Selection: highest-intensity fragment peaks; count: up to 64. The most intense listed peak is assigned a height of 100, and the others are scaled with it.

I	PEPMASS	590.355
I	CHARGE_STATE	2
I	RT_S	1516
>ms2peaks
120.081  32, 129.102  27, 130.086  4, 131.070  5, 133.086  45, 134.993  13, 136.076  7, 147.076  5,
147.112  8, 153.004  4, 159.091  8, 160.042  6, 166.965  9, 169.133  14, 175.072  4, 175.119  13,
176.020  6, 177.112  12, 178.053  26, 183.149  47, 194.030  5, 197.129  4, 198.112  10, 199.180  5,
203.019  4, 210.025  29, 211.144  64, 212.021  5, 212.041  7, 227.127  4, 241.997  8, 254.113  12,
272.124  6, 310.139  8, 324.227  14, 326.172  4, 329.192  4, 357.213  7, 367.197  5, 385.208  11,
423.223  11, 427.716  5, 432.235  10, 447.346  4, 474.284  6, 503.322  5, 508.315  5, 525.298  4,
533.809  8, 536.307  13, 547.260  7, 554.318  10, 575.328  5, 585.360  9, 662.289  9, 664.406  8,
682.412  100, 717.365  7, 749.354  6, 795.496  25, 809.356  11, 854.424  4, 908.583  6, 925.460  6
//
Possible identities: {"SSPLLPPDLLK": "99%"}
Monoisotopic mass: 1178.6911 Da | Source protein: Nonsense-mediated mRNA decay factor SMG7 (Smg7, Q5RJH6) | Position in protein: 869-879 | Residues whose order the peaks leave open: P7-L10
Peak annotations: 147.112 y1; 585.360 y5; 682.412 y6; 795.496 y7; 908.583 y8; 503.322 y9(2+); 175.072 b2; 272.124 b3; 385.208 b4; 129.102 y1-H2O; 130.086 y1-NH3; 664.406 y6-H2O; 254.113 b3-H2O; 367.197 b4-H2O; 147.076 a2; 357.213 a4; 310.139 internal PPD; 324.227 internal PLL; 326.172 internal PDL; 423.223 internal LPPD; 536.307 internal PPDLL

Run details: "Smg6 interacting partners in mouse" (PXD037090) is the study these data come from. The biological source of the sample is Mus musculus. Recorded for this sample: material: testis lysate; treatment: immunoprecipitation with anti-SMG7. Peptides were produced with trypsin as the protease. Acquisition: HCD on LTQ Orbitrap Elite.